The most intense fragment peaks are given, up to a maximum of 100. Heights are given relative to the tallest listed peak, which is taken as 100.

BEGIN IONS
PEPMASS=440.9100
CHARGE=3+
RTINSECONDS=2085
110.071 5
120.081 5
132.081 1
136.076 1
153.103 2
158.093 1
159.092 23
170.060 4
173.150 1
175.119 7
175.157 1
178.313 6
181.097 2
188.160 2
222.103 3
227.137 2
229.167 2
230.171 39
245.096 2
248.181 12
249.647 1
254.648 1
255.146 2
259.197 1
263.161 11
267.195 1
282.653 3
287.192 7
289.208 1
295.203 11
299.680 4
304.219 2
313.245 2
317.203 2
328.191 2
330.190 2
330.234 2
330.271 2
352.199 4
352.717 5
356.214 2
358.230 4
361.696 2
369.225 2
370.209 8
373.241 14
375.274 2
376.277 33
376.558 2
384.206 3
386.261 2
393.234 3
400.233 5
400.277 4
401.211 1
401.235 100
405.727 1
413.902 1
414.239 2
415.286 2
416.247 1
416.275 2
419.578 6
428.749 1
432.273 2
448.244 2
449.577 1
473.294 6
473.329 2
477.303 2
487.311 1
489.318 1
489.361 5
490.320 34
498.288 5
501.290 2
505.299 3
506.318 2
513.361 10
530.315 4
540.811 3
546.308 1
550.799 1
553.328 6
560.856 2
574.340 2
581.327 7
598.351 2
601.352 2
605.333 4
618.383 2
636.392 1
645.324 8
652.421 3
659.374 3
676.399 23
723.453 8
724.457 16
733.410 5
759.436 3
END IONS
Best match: [+229.1629]-GNPM[+15.9949]WNK[+229.1629], probability 0.99
Mods: a TMT 6/10/11-plex tag on the N-terminus, oxidation on M4 and a TMT 6/10/11-plex tag on K7
Molecular formula: C53[13C]8H95N13[15N]2O15S
Precursor error: +1.5 ppm
Precursor neutral mass: 1319.708 Da
Residues the ladder does not order: none
Assignments:
  159.092 immonium W
  230.171 intact tag
  245.096 int PM[+15.9949]
  259.197 a1
  287.192 b1
  330.190 y3-17^2+
  373.241 a2
  376.277 y1
  384.206 b2-17
  401.235 b2
  419.578 prec-64^3+
  473.294 y2-17
  490.320 y2
  498.288 b3
  581.327 b4-64
  645.324 b4
  659.374 y3-17
  676.399 y3
  759.436 y4-64

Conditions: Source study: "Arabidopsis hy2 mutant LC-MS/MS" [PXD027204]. This sample is of Arabidopsis thaliana origin. Experimental condition: strain: Col-4; material: seedlings; genotype: wild type; medium: half-strength Murashige and Skoog, 1% sucrose, agar; fraction: 5. The sample was digested using trypsin. Instrument used: Orbitrap Fusion Lumos. Fragmentation used: HCD.